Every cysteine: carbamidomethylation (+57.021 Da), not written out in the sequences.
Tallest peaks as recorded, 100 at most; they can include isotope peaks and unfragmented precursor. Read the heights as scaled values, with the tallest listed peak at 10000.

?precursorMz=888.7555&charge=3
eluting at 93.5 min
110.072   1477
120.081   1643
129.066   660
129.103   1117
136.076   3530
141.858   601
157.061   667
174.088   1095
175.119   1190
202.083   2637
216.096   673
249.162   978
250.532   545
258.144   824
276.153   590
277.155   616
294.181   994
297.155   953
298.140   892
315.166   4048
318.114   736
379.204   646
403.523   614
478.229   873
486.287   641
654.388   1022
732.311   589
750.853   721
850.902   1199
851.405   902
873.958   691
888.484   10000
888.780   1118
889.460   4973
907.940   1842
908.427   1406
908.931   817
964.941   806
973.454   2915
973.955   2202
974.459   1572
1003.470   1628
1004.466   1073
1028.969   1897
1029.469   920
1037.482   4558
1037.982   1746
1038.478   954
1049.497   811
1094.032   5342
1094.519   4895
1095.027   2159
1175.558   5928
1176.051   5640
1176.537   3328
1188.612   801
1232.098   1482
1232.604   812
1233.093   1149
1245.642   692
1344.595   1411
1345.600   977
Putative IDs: {"NTLYLNMNSLRPEDTAVYYCAR": "90%"}
Chemical formula: C115H178N32O37S2
Calculated mass: 2663.2472 Da
Mass error: -1.0 ppm
Intensity explained: 28%
Cleavages seen: 9 of 21
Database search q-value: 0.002
Protein match: Immunoglobulin gamma-1 heavy chain (P0DOX5)
Species: Homo sapiens
Observed mass: 2663.245 Da
Residues whose order the peaks leave open: N1-T2, L3-N6, S9-L10, P12-D14, T15-V17, Y18-A21
Identified fragments: 315.17 internal NSL; 136.08 imm(Y); 973.45 y(16)²⁺; 973.96 y(16)²⁺ M+1; 907.94 y(15)²⁺; 1003.47 y(8); 974.46 y(16)²⁺ M+2; 1344.60 y(11); 908.43 b(16)-H2O²⁺; 850.90 y(14)²⁺; 175.12 y(1); 1004.47 y(8) M+1; 1345.60 y(11) M+1; 297.16 internal NSL-H2O; 851.41 y(14)²⁺ M+1; 908.93 b(16)-H2O²⁺ M+1; 964.94 y(16)-NH3²⁺; 750.85 y(12)²⁺; 216.10 b(2); 732.31 y(5)

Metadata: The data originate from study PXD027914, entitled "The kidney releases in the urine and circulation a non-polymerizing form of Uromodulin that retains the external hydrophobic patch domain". Sample source (organism): Homo sapiens. Experimental condition: material: urine; method: Orbitrap Exploris 480, FAIMS 3 compensation voltages, 180 min gradient. Digested with trypsin. The method of fragmentation was HCD.